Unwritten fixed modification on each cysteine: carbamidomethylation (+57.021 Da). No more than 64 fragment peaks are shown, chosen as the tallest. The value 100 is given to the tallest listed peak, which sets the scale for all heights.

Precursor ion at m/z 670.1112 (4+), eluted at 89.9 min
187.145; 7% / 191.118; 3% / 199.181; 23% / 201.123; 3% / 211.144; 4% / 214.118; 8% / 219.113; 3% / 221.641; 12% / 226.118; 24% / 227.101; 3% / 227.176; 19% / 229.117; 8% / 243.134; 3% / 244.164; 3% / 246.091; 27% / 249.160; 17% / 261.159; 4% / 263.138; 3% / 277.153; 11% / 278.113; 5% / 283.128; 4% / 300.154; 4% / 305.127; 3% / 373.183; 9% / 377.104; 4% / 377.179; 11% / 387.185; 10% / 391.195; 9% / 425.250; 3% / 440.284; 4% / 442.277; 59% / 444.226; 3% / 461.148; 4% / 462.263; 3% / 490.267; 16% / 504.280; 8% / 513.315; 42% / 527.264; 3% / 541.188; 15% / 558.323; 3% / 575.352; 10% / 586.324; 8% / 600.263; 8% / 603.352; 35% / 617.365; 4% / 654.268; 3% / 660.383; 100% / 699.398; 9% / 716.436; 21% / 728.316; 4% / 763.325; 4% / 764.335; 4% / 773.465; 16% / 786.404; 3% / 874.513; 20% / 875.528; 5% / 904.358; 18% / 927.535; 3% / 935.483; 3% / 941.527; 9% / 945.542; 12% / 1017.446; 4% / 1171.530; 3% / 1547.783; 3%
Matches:
1. LIVNYIPQFATEDDLATIFAPIGR | probable, 90%
Mods: none | Molecular formula: C125H193N29O36 | Monoisotopic mass: 2676.4163 Da | Explained intensity: 75% | Backbone bonds with an ion: 10 of 23 | From protein: Uncharacterized protein (PSYICH_LOCUS4754, A0A9P0CKP9) | Residues: 51-74 | Taxon: Psylliodes chrysocephalus | Order taken from the database: V3-N4, P7-L15, P21-R24
Ions assigned:
442.277: y4
221.641: y4 2+
513.315: y5
660.383: y6
773.465: y7
874.513: y8
945.542: y9
227.176: b2
440.284: b4
603.352: b5
716.436: b6
425.250: y4-NH3
927.535: y9-H2O
786.404: y15-H2O 2+
586.324: b5-NH3
699.398: b6-NH3
199.181: a2
575.352: a5
191.118: internal FA-CO
201.123: internal DL-CO
211.144: internal IP
214.118: internal VN
219.113: internal FA
226.118: internal PQ
229.117: internal DL
249.160: internal YI-CO
261.159: internal IF
277.153: internal YI
278.113: internal NY
300.154: internal DLA
377.179: internal VNY
391.195: internal NYI
444.226: internal PQFA
461.148: internal TEDD
490.267: internal IVNY

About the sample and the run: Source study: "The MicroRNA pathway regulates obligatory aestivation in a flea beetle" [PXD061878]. Source species: Psylliodes chrysocephalus. Sample conditions: material: whole body, adult females (pool of 4). Protease for the digest: trypsin. Acquired on Q Exactive with HCD.